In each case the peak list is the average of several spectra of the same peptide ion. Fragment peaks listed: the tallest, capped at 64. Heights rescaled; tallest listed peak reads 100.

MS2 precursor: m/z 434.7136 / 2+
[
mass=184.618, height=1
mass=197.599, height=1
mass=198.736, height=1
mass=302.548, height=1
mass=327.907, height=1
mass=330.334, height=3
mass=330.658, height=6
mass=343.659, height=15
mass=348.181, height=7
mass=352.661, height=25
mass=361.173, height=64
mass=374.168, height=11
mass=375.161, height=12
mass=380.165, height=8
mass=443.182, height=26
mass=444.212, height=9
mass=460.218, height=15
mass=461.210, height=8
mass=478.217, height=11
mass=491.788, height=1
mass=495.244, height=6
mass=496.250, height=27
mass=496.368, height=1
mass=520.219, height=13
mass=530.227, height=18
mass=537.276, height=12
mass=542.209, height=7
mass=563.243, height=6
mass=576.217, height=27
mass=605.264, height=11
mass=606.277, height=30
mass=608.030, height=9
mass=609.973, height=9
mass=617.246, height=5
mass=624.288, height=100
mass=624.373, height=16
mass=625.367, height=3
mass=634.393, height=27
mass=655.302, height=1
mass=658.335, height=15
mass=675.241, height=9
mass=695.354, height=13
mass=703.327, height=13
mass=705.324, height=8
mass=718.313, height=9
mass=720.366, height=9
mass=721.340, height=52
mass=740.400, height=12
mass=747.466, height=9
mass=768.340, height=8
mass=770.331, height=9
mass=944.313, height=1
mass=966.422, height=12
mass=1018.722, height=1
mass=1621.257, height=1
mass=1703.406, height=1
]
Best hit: FPEFSNK
Posterior probability: 98%
Share of listed intensity explained: 43%
Order not shown by the fragments: S5-K7
Assignments:
m/z 348.181: y3
m/z 352.661: y6-NH3++
m/z 361.173: y6++
m/z 374.168: b3
m/z 478.217: y4-NH3
m/z 495.244: y4
m/z 606.277: y5-H2O
m/z 624.288: y5
m/z 703.327: y6-H2O
m/z 721.340: y6

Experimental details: Organism: Zea mays. Peptide fragmentation: CID.